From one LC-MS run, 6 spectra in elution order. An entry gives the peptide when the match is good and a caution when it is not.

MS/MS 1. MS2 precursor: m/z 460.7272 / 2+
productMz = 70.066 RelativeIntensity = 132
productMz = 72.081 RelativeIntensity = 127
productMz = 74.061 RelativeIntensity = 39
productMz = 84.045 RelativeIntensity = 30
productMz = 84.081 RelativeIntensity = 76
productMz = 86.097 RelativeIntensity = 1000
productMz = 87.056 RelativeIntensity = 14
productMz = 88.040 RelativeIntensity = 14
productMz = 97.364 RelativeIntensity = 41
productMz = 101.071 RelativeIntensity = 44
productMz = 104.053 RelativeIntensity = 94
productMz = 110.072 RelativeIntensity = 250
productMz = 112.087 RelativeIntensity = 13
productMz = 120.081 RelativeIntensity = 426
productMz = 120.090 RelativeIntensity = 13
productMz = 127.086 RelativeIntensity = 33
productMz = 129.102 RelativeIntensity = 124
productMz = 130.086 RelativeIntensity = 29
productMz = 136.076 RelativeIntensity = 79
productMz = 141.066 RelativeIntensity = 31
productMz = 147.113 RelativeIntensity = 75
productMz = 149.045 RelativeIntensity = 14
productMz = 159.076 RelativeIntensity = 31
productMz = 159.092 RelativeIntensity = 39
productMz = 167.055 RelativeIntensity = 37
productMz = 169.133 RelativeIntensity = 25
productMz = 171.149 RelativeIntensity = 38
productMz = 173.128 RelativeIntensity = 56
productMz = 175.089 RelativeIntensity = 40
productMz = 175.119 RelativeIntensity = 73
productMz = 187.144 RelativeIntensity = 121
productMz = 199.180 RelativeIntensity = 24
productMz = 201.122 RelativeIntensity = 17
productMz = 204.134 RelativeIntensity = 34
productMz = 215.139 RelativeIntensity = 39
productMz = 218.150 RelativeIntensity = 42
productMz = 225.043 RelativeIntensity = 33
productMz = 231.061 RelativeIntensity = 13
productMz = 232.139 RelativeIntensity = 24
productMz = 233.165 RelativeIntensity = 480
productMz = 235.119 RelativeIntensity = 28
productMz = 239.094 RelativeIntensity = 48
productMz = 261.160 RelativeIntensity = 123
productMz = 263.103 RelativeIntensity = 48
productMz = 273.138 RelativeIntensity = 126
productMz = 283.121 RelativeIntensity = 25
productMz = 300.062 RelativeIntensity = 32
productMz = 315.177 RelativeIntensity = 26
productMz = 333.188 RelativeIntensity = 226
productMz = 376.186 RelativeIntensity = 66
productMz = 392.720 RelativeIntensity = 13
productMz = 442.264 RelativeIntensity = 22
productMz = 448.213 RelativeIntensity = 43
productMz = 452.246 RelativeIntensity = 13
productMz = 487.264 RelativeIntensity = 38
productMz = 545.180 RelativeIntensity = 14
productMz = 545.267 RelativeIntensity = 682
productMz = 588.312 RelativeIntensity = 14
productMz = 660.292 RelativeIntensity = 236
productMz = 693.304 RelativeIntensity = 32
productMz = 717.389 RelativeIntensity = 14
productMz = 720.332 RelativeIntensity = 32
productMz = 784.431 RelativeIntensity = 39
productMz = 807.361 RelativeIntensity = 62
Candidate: LFDPDTGR (almost certain, 99%)
Peak assignments:
ion	m/z
Imm-P	70.066
Imm-T	74.061
Imm-L/I	86.097
Imm-D	88.040
Imm-R-NH3	112.087
Imm-F	120.081
int. TG-H2O	141.066
int. TG	159.076
y1	175.119
y2	232.139
a2	233.165
b2	261.160
int. FD	263.103
y5^2	273.138
y3-H2O	315.177
y3	333.188
b3	376.186
y4	448.213
y5	545.267
y6	660.292
y7	807.361

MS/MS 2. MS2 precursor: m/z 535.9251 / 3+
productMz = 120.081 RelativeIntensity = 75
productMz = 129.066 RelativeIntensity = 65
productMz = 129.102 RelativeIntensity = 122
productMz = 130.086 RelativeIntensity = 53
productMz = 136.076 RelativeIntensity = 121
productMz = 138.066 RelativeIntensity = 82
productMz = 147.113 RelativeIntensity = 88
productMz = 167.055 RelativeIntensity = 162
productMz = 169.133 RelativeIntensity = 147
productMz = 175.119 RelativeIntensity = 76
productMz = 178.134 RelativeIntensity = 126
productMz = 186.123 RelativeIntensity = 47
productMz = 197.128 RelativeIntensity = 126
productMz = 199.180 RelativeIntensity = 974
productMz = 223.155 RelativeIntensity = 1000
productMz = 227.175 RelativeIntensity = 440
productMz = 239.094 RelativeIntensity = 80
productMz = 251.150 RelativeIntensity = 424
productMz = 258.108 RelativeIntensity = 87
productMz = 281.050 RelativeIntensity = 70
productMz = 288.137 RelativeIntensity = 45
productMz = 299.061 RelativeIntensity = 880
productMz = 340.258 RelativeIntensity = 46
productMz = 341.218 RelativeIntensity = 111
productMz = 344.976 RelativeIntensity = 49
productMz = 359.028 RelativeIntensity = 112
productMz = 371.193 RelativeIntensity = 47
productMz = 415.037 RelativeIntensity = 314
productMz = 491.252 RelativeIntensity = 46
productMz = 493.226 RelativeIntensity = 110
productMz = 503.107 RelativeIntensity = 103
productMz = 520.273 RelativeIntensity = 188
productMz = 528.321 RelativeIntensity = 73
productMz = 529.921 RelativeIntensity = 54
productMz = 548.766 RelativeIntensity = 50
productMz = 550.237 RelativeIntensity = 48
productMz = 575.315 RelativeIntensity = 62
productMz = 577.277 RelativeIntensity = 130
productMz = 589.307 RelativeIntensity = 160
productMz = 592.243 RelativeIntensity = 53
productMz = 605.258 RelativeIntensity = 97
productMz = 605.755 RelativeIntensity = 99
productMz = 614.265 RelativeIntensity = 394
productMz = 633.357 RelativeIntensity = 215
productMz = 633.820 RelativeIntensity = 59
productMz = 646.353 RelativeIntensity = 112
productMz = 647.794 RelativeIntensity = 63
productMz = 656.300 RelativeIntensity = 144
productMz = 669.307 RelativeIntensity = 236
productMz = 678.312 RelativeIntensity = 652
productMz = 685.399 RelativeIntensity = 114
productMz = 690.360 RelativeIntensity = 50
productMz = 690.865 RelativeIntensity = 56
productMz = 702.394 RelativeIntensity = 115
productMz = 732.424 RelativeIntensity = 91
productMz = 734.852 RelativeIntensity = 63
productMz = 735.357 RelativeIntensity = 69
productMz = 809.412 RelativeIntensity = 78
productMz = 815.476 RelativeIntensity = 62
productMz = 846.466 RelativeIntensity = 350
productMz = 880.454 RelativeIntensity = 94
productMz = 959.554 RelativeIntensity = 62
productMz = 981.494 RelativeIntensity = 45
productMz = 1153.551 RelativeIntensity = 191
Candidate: unknown

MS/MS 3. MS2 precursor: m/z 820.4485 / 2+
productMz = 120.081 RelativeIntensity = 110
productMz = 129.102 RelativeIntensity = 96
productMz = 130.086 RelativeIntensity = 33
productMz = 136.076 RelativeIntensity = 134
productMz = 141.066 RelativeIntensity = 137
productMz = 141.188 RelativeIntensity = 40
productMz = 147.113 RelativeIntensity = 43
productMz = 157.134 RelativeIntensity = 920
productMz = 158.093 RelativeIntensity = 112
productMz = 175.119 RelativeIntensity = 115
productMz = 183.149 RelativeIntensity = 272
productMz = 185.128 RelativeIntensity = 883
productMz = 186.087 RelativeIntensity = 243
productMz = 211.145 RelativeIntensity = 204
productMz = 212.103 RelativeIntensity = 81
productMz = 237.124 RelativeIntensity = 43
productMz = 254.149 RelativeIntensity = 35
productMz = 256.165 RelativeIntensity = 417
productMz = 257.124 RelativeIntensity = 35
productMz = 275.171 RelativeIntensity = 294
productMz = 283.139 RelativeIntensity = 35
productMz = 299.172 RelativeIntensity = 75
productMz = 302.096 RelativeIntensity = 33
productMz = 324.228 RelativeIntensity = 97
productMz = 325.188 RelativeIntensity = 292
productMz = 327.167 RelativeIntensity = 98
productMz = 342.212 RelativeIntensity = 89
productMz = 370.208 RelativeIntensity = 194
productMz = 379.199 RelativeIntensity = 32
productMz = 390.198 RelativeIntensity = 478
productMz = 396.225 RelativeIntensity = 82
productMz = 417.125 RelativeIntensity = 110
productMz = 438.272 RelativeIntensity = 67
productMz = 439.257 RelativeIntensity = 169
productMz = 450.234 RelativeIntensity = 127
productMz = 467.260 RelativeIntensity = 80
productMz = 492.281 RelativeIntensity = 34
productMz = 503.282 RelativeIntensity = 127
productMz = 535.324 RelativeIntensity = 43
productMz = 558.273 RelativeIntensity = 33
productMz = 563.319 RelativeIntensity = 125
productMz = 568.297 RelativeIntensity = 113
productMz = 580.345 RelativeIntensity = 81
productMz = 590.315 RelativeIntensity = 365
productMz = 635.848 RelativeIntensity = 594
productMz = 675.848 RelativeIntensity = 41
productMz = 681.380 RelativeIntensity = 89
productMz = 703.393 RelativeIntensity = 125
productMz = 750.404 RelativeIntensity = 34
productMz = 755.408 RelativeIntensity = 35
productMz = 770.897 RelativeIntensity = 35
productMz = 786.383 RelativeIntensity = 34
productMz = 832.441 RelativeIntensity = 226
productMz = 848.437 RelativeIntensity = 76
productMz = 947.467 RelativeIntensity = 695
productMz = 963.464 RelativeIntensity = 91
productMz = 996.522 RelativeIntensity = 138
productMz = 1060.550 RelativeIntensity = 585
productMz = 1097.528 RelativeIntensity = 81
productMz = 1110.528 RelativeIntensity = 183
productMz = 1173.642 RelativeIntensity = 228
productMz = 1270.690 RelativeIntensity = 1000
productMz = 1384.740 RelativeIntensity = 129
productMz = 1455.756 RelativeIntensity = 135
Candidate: AIANPLLDEISLN[Deamidated]GAK (almost certain, 99%)
Peak assignments:
ion	m/z
y1-H2O	129.102
y1-NH3	130.086
y1	147.113
a2	157.134
int. AN-CO	158.093
int. PL-CO	183.149
b2	185.128
int. AN	186.087
int. PL	211.145
int. NP	212.103
b3	256.165
y3	275.171
int. ANP	283.139
int. IAN	299.172
int. PLL	324.228
int. NPL	325.188
a4	342.212
b4	370.208
y4	390.198
int. IANP	396.225
int. NPLL	438.272
int. PLLD	439.257
b5-NH3	450.234
b5	467.260
y5	503.282
b6-NH3	563.319
int. PLLDE	568.297
b6	580.345
y6	590.315
y12^2	635.848
int. PLLDEI	681.380
y7	703.393
y8	832.441
y9	947.467
y10	1060.550
y11	1173.642
y12	1270.690
y13	1384.740
y14	1455.756

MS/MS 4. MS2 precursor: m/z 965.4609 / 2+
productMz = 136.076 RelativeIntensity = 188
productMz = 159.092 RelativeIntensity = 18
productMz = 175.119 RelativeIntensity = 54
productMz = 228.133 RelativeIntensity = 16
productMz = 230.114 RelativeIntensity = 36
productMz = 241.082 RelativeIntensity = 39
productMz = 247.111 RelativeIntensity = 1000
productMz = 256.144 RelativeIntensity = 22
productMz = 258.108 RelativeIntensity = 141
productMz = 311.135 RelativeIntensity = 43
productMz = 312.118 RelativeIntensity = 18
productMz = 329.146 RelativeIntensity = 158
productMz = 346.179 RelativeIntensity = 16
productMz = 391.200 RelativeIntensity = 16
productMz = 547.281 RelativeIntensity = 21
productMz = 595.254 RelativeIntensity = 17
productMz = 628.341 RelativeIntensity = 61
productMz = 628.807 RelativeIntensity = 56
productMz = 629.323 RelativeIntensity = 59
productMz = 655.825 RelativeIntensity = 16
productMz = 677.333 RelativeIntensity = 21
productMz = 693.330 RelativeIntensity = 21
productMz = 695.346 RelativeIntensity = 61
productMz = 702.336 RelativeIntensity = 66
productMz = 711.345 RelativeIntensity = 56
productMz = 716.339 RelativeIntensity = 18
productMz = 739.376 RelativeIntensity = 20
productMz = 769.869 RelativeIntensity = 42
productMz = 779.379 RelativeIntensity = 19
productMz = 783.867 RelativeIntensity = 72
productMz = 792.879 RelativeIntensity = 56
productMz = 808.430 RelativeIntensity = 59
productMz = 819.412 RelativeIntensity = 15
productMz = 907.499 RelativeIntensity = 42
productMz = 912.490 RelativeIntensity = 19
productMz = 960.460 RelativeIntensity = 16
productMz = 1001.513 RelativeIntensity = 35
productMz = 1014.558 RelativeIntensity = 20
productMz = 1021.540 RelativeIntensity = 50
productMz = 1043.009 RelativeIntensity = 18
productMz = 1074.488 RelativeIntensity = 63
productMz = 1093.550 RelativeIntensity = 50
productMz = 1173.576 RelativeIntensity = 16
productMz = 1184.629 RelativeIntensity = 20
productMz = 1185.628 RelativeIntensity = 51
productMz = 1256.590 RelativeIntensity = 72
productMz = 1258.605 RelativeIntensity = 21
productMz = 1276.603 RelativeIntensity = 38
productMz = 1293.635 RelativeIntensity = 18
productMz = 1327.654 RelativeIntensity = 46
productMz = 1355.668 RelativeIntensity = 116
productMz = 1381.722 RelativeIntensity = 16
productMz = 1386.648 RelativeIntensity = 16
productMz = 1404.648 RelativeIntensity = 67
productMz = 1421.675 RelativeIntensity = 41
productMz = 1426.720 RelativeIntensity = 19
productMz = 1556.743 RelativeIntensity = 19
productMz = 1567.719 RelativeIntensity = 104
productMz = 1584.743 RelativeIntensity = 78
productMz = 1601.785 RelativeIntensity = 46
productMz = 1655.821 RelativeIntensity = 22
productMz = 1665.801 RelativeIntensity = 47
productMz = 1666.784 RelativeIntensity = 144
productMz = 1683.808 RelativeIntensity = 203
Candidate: QEAPWATLAHSTQYVPM (highly likely, 90%)
Peak assignments:
ion	m/z
Imm-Y	136.076
Imm-W	159.092
a2	230.114
b2-NH3	241.082
y2	247.111
b2	258.108
b3-H2O	311.135
b3-NH3	312.118
b3	329.146
y3	346.179
int. QYV	391.200
b5-NH3	595.254
b13-H2O^2	702.336
b13^2	711.345
b14-H2O^2	783.867
b14^2	792.879
b12-NH3	1276.603
b12	1293.635
b13-NH3	1404.648
b13	1421.675
a14	1556.743
b14-NH3	1567.719
b14	1584.743
y14	1601.785
a15	1655.821
b15-H2O	1665.801
b15-NH3	1666.784
b15	1683.808

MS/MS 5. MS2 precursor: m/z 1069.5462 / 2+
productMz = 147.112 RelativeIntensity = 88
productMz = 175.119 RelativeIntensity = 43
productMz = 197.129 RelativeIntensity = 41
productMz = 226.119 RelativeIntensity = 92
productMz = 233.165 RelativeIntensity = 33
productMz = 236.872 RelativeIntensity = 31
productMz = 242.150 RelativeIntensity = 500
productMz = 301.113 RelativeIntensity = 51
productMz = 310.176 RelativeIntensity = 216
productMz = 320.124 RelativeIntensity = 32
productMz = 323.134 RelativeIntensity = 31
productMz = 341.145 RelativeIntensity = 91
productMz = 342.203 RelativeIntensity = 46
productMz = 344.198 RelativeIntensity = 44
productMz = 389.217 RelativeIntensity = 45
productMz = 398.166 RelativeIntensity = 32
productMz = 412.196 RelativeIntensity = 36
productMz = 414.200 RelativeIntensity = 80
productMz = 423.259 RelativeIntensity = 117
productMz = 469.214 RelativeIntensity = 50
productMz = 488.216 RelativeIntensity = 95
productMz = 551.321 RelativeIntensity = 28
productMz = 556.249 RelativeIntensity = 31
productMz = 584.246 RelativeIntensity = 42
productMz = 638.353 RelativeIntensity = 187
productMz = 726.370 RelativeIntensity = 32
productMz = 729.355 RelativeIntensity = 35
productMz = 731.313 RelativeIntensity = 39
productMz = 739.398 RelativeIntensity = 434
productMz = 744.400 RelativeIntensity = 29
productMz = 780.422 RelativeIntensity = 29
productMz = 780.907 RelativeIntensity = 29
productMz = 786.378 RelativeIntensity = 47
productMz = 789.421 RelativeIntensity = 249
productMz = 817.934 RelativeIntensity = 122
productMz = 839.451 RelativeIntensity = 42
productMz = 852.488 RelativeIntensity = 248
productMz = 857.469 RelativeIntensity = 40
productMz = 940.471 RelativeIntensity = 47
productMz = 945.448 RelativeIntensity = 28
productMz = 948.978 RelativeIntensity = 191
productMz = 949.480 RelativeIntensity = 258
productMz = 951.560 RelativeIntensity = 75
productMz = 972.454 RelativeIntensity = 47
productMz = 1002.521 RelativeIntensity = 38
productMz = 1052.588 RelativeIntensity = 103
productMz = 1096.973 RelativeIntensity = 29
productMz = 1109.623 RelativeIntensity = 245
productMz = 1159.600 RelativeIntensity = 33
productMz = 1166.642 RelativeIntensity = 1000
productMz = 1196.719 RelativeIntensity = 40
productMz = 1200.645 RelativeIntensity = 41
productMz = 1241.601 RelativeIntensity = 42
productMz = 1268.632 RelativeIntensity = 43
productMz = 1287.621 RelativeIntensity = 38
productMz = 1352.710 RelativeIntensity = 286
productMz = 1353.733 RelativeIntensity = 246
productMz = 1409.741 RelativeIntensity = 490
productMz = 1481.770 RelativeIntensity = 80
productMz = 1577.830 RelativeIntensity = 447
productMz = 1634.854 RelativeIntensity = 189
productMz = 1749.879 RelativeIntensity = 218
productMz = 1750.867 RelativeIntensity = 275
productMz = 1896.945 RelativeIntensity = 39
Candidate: GAIFN[Deamidated]GPAGWGGTVITSQLYK (almost certain, 99%)
Peak assignments:
ion	m/z
y1	147.112
int. GPA	226.119
b3	242.150
y2	310.176
int. FN[Deamidated]G	320.124
int. N[Deamidated]GPA	341.145
b4	389.217
int. PAGW	412.196
y3	423.259
y4	551.321
y5	638.353
b8	729.355
y6	739.398
y15-H2O^2	780.422
y15-NH3^2	780.907
b9	786.378
y15^2	789.421
y16^2	817.934
y7	852.488
y18-NH3^2	940.471
y18^2	948.978
y18^2+i	949.480
b10	972.454
y9	1052.588
y10	1109.623
y11	1166.642
y12	1352.710
y13	1409.741
y15	1577.830
y16	1634.854
y17	1749.879
y18	1896.945

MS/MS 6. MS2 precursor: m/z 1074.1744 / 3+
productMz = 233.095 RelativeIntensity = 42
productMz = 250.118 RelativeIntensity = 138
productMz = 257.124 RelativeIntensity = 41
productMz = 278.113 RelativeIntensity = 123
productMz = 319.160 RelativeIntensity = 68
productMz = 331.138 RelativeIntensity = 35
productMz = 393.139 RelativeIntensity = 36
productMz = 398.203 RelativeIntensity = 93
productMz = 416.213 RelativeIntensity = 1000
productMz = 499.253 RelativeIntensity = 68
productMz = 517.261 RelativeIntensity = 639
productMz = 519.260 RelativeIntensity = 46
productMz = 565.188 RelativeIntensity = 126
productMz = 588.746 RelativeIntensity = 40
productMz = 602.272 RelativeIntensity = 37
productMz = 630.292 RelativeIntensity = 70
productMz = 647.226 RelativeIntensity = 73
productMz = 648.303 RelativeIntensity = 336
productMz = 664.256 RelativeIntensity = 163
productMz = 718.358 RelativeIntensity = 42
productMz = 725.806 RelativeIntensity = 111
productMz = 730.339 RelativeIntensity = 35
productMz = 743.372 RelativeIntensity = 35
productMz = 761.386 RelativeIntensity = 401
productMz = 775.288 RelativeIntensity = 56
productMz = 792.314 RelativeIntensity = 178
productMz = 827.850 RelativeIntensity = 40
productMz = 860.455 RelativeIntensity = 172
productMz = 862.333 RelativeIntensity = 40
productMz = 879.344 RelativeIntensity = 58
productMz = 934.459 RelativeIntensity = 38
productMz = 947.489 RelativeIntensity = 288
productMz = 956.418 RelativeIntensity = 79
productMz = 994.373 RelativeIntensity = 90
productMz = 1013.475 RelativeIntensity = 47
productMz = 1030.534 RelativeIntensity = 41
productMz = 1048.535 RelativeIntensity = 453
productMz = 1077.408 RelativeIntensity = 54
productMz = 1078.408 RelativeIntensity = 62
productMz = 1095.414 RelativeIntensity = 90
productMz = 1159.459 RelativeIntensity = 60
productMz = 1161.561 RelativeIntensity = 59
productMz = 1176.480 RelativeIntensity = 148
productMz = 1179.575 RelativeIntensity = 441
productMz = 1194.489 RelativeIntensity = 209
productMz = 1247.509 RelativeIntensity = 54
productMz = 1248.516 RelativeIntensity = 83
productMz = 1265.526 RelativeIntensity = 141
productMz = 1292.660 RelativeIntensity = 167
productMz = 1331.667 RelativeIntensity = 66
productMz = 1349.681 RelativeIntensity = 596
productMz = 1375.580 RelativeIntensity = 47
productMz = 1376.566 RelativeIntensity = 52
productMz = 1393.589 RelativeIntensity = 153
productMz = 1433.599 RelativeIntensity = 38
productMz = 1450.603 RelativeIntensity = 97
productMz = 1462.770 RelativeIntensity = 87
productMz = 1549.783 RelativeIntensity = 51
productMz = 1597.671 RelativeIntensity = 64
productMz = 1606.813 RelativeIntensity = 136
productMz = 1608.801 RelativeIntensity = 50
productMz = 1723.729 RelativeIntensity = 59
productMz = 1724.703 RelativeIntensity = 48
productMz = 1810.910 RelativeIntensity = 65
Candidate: NYDGDVQSDTVAQGFGSLGLM[Oxidation]TSVLMTPDGK isolated at M+1 (highly likely, 90%)
Peak assignments:
ion	m/z
int. MT	233.095
a2	250.118
int. AQG	257.124
b2	278.113
y3	319.160
b3	393.139
y4-H2O	398.203
y4	416.213
y5-H2O	499.253
y5	517.261
b5	565.188
y6-H2O	630.292
b6-NH3	647.226
y6	648.303
b6	664.256
y7-H2O	743.372
y7	761.386
b7-NH3	775.288
b7	792.314
y8	860.455
b8	879.344
y9	947.489
b9	994.373
y10	1048.535
b10-H2O	1077.408
b10-H2O+i	1078.408
b10	1095.414
b11-H2O	1176.480
b11	1194.489
b12-H2O	1247.509
b12-H2O+i	1248.516
b12	1265.526
b13-H2O	1375.580
b13-NH3	1376.566
b13	1393.589
b14	1450.603
b15	1597.671
b17-H2O	1723.729
b17-NH3	1724.703

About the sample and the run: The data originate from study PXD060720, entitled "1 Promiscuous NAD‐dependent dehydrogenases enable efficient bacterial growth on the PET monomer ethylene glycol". The sample was sourced from Paracoccus denitrificans SD1. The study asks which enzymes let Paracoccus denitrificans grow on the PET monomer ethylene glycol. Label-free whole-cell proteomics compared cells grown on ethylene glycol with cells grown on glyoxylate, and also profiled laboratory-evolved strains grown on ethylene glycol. Sample details: material: cells. The proteins were cleaved with trypsin. Acquired on Orbitrap Exploris 480 with HCD.